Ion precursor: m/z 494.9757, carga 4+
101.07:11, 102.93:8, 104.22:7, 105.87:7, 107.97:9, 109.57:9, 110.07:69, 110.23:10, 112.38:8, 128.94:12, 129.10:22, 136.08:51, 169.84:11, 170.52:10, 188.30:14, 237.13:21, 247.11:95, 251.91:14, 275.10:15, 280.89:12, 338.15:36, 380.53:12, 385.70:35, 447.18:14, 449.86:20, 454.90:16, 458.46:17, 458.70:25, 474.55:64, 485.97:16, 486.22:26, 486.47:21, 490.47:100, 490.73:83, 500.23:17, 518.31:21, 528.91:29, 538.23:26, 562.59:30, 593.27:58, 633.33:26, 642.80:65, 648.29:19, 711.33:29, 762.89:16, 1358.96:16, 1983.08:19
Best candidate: QYTYHVDANDHDQSRK 99%
Precursor error: -1.8 ppm
Matched intensity: 62%
Backbone bonds with an ion: 9 of 15
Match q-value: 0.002
Protein: Semenogelin-1 (SEMG1, P04279)
Protein positions: 66-81
Organism: Homo sapiens
Observed mass: 1975.874 Da
Cleavage: one end was not made by the enzyme
Residues whose order the peaks leave open: Q1-Y2, D7-A8, N9-D10, Q13-K16
Peaks accounted for: {"a1": 101.07, "immonium H": 110.07, "y1-H2O": 129.10, "immonium Y": 136.08, "b2-NH3": 275.10, "b5-H2O++": 338.15, "y6++": 385.70, "y12+++": 474.55, "precursor-H2O++++": 490.47, "precursor-NH3++++": 490.73, "y8++": 500.23, "y4": 518.31, "y13+++": 528.91, "b4-H2O": 538.23, "y14+++": 562.59, "y10++": 593.27, "y5": 633.33, "y11++": 642.80, "y12++": 711.33}

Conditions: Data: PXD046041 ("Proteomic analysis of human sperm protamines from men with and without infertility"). The sample originates from Homo sapiens. Recorded for this sample: material: sperm; extract: acid-extracted protamines, gel bands of protamine 1 and 2. The digesting enzyme was trypsin. MS/MS acquired on Orbitrap Fusion Lumos.